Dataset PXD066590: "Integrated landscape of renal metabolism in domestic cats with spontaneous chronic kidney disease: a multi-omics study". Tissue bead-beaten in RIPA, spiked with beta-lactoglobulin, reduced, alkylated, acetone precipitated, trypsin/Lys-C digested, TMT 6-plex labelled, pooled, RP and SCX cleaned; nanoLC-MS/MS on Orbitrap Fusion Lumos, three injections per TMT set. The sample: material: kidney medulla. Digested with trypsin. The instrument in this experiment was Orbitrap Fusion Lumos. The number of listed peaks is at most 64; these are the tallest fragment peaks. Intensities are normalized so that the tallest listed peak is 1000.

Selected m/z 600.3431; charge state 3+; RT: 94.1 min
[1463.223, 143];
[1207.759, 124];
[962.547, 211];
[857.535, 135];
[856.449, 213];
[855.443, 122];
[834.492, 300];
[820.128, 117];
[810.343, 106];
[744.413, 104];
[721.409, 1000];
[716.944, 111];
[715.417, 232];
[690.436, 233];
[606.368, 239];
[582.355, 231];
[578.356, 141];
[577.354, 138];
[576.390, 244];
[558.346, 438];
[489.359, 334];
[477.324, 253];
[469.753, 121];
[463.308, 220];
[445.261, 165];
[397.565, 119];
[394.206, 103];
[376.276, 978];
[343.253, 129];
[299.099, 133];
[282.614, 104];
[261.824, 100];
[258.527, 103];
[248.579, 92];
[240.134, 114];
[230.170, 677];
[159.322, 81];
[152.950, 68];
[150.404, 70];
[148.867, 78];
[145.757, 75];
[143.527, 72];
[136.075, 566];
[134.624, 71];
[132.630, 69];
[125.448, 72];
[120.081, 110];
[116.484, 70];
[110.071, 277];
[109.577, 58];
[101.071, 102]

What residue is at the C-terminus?
Lysine, K.

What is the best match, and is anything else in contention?
(tmt)-NTLYLQM(ox)NSLK(tmt)
Confidence in the match: near certain

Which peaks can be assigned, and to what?
101.071 = Imm-Q, 136.075 = Imm-Y, 230.170 = tag ion, 376.276 = y1, 445.261 = b2, 489.359 = y2, 558.346 = b3, 576.390 = y3, 690.436 = y4, 721.409 = b4, 834.492 = b5, 962.547 = b6